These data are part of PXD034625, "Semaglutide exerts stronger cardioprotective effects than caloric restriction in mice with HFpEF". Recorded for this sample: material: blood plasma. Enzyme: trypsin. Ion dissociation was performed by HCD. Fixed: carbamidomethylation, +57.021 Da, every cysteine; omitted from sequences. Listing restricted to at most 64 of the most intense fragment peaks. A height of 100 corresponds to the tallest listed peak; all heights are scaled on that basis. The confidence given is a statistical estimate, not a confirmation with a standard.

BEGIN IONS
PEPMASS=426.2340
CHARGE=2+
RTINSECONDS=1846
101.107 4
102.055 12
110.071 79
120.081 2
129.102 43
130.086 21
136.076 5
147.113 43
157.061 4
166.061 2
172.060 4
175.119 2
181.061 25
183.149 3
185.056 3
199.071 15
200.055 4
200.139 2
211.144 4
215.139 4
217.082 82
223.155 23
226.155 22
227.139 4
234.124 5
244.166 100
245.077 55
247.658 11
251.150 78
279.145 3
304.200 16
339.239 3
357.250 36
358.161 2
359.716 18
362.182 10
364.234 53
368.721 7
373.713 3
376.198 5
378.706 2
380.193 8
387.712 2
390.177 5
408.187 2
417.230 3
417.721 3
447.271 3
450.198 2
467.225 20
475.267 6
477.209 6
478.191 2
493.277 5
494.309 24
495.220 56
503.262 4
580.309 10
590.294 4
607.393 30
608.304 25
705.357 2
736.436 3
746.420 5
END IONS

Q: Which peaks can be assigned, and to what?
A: 147.11: y1+ +K, 244.17: y2+ +P, 357.25: y3+ +L, 494.31: y4+ +H, 247.66: y4++, 607.39: y5+ +L, 304.20: y5++, 736.44: y6+ +E, 368.72: y6++, 245.08: b2+ +DE, 358.16: b3+ +L, 495.22: b4+ +H, 608.30: b5+ +L, 705.36: b6+ +P, 129.10: y1-H2O+, 130.09: y1-NH3+, 226.16: y2-H2O+, 227.14: y2-NH3+, 339.24: y3-H2O+, 359.72: y6-H2O++, 477.21: b4-H2O+, 590.29: b5-H2O+, 217.08: a2+, 467.23: a4+, 580.31: a5+, 417.23: p-H2O++, 417.72: p-NH3++, 183.15: internal LP-CO, 211.14: internal LP, 223.16: internal LH-CO, 251.15: internal LH, 362.18: internal ELH-H2O, 364.23: internal LHL, 380.19: internal ELH, 493.28: internal ELHL, 101.11: K immonium, 102.06: E immonium, 110.07: H immonium

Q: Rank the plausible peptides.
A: DELHLPK
Probability: 99%
Alternative assignments: none found

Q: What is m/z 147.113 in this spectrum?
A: The annotation at m/z 147.113 is y1+, which stands for the last residue (K), charge 1+.